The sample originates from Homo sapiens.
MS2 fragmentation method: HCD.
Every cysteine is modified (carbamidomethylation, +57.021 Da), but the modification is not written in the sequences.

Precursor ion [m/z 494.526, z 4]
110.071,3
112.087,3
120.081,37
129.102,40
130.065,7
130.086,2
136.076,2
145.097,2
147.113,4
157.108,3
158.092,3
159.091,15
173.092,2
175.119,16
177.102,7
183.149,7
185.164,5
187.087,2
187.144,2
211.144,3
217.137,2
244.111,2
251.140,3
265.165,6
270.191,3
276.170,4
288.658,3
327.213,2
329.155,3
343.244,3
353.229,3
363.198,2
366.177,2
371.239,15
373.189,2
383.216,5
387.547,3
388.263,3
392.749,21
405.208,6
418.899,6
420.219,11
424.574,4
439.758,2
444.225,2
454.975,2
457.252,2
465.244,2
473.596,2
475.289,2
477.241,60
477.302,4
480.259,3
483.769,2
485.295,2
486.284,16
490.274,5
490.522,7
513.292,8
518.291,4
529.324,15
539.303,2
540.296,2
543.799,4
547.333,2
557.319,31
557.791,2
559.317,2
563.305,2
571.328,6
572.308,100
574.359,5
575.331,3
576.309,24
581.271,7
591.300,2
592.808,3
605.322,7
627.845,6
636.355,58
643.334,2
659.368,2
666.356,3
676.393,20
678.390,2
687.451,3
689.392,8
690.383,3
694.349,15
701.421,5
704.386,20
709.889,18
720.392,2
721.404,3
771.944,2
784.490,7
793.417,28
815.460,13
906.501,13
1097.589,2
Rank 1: RITWFKGDRPLSLTER, 0.99
Molecular formula: C89H143N27O24
Monoisotopic mass: 1974.0799 Da
Backbone bonds with an ion: 12 of 15
Organism: Homo sapiens
Ion assignments: 572.308 (y10++) | 636.355 (y11++) | 120.081 (immonium F) | 557.319 (b4+) | 676.393 (a5+) | 704.386 (b5+) | 709.889 (y12++) | 486.284 (y8++) | 175.119 (y1+) | 159.091 (immonium W) | 371.239 (b3+) | 529.324 (a4+) | 815.460 (y7+) | 605.322 (y5+) | 183.149 (int PL-CO) | 490.522 (parent-NH3++++ isotope) | 405.208 (y3+) | 627.845 (y11-NH3++) | 490.274 (parent-NH3++++) | 424.574 (y11+++) | 518.291 (y4+) | 543.799 (y9++) | 276.170 (int FK) | 211.144 (int PL) | 329.155 (int GDR) | 158.092 (y1-NH3+) | 157.108 (y1-H2O+) | 270.191 (b2+) | 343.244 (a3+) | 112.087 (immonium R-NH3) | 353.229 (b3-H2O+) | 387.547 (b9+++) | 251.140 (y4-NH3++) | 720.392 (b12-H2O++) | 473.596 (y12+++) | 563.305 (y10-H2O++) | 540.296 (b4-NH3+) | 539.303 (b4-H2O+) | 457.252 (int KGDR)